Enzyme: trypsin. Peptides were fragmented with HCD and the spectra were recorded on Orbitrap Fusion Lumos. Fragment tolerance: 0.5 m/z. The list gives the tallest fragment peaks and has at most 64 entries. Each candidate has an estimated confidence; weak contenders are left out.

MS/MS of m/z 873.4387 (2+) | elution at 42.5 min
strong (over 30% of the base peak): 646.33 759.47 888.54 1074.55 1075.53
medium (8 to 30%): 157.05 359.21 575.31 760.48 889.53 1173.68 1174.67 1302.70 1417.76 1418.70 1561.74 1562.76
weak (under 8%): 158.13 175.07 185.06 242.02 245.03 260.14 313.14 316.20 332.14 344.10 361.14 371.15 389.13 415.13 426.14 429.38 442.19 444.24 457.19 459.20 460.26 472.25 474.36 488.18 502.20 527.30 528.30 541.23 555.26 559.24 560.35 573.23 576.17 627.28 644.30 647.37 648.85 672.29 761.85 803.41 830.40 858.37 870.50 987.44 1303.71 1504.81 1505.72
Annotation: a2 or y1-H2O = 157.05 | y1 = 175.07 | b2 = 185.06 | b3 = 242.02 | y3 = 359.21 | b5-H2O = 426.14 | b5 = 444.24 | y4-NH3 = 457.19 | y4 = 474.36 | b6-H2O = 555.26 | b6 = 573.23 | y5 = 575.31 | y5 isotope = 576.17 | a7 = 644.30 | y6 = 646.33 | y6 isotope = 647.37 | b7 = 672.29 | y7 = 759.47 | y7 isotope = 760.48 | a8 = 830.40 | b8 = 858.37 | y8-H2O = 870.50 | y8 = 888.54 | y8 isotope = 889.53 | b9 = 987.44 | y9 = 1074.55 | y9 isotope = 1075.53 | y10 = 1173.68 | y10 isotope = 1174.67 | y11 = 1302.70 | y11 isotope = 1303.71 | y12 = 1417.76 | y12 isotope = 1418.70 | y13 = 1504.81 | y13 isotope = 1505.72 | y14 = 1561.74 | y14 isotope = 1562.76
Interpretation: AIGSDEVWEIATDALR (confident)
Modifications: none
Formula: C76H120N20O27
Precursor mass error: -0.2 ppm
Intensity explained: 83%
Backbone bonds with an ion: 13 of 15
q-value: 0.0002
Residues whose order the peaks leave open: A1-I2, A14-L15